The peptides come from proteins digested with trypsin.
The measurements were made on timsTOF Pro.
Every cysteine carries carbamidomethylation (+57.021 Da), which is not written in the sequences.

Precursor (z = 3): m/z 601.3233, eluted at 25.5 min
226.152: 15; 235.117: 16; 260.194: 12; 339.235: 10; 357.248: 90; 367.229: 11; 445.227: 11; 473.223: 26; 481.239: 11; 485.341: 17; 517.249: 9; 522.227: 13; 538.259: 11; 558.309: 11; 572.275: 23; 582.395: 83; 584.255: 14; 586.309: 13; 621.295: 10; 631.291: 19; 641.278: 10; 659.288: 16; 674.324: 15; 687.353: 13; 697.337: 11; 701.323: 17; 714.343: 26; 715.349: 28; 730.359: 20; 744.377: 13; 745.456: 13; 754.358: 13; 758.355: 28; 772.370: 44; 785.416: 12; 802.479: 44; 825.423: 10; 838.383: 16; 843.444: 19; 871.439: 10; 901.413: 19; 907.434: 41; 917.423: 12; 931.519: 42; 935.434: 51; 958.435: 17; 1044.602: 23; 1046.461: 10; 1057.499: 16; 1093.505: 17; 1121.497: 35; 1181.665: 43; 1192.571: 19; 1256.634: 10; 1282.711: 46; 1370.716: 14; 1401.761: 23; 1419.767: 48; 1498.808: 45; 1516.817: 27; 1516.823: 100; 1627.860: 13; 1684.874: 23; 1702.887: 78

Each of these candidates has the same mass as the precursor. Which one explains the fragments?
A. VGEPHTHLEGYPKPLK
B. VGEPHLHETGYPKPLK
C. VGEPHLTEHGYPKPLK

VGEPHTHLEGYPKPLK, listed as A.

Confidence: near certain
Assignments:
226.15	internal PK
235.12	internal PH
260.19	y2
339.24	y3-H2O
357.25	y3
473.22	internal PHTH
481.24	internal THLE
485.34	y4
582.40	y5
586.31	internal PHTHL
621.30	b6
715.35	internal PHTHLE
730.36	a7
745.46	y6
758.36	b7
802.48	y7
843.44	a8
871.44	b8
931.52	y8
1044.60	y9
1057.50	b10
1181.67	y10
1282.71	y11
1401.76	y12-H2O
1419.77	y12
1498.81	y13-H2O
1516.82	y13
1627.86	y14-H2O
1684.87	y15-H2O
1702.89	y15